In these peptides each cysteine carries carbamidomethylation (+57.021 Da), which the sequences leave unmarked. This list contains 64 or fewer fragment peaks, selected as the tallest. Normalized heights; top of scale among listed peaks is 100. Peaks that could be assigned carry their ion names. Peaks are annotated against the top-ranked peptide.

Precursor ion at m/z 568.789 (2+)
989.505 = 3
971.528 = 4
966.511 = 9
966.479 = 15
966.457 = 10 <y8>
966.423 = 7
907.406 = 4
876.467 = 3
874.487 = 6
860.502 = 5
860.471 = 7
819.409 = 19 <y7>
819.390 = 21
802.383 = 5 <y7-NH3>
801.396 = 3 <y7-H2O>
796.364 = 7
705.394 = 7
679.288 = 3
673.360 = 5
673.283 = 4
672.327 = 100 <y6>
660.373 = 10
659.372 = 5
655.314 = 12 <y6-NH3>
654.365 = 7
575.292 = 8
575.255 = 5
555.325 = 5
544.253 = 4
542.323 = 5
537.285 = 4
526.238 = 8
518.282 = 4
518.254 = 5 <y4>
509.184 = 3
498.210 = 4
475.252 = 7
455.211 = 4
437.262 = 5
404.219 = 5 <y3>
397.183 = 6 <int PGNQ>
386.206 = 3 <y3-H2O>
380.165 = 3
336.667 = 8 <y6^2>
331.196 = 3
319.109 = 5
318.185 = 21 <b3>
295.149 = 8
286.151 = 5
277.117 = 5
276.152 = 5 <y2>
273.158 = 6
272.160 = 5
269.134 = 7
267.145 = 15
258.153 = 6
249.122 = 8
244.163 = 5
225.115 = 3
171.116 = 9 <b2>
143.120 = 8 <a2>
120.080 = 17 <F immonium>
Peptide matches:
1) AVFFPGNQEK, 99%
Chemical formula: C53H77N13O15; Intensity explained: 46%; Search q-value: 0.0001; Protein: Transmembrane glycoprotein NMB (GPNMB, Q14956)

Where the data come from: Sample species: Homo sapiens. Tryptic digest of 4 µg cell lysate injected directly on a 2 m, 100 µm i.d. monolithic silica C18 capillary column; 8 h gradient at 500 nL/min; TripleTOF 5600; UniProt search, 1% FDR. The digesting enzyme was trypsin. The mass spectrometer was TripleTOF 5600.